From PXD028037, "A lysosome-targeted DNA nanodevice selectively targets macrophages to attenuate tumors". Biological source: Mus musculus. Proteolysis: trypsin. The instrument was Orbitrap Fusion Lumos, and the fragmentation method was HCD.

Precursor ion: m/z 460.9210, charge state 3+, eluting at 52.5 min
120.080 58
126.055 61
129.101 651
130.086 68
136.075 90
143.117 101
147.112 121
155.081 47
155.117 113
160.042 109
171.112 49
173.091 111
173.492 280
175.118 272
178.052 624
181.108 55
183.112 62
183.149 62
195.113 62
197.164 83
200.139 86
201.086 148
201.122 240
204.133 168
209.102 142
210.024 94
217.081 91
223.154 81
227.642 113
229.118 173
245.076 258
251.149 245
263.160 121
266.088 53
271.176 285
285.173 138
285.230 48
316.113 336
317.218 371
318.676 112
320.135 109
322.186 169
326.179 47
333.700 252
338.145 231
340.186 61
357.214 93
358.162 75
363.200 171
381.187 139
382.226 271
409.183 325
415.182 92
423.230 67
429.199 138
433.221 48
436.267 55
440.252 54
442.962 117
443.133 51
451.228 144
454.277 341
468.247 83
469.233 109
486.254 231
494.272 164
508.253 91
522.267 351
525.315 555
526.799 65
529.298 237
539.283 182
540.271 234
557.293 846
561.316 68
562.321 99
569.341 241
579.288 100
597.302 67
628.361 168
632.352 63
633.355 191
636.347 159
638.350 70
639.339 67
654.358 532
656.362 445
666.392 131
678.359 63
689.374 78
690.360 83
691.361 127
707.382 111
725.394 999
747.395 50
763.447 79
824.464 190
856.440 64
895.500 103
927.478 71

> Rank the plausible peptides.
KLDEAVAEAHLGK [99%]

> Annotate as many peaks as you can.
129.101 y_1-H2O
130.086 y_1-NH3
147.112 y_1
204.133 y_2
227.642 y_4^2
263.160 y_5^2
316.113 DEA internal
317.218 y_3
318.676 y_6-H2O^2
320.135 EAH-H2O internal
322.186 AHL internal
338.145 EAH internal
340.186 b_3-NH3
357.214 b_3
358.162 LDE internal
363.200 y_7^2
409.183 AEAH internal
415.182 DEAV internal
429.199 LDEA internal
436.267 y_4-H2O
451.228 EAHL internal
454.277 y_4
468.247 b_4-H2O
469.233 b_4-NH3
486.254 b_4
525.315 y_5
529.298 a_5
539.283 b_5-H2O
540.271 b_5-NH3
557.293 b_5
636.347 y_6-H2O
638.350 b_6-H2O
639.339 b_6-NH3
654.358 y_6
656.362 b_6
707.382 y_7-H2O
725.394 y_7
824.464 y_8
856.440 b_8
895.500 y_9
927.478 b_9

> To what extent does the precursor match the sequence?
The mass error is +0.2 ppm, as the calculated m/z is 460.9209.

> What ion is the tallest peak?
m/z 725.394 is labelled y_7, which refers to the last 7 residues (AEAHLGK), charge 1+.

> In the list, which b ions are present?
b3, b4, b5, b6, b8 and b9.

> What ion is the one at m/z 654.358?
m/z 654.358 is assigned as y_6, that is, the last 6 residues (EAHLGK), charge 1+.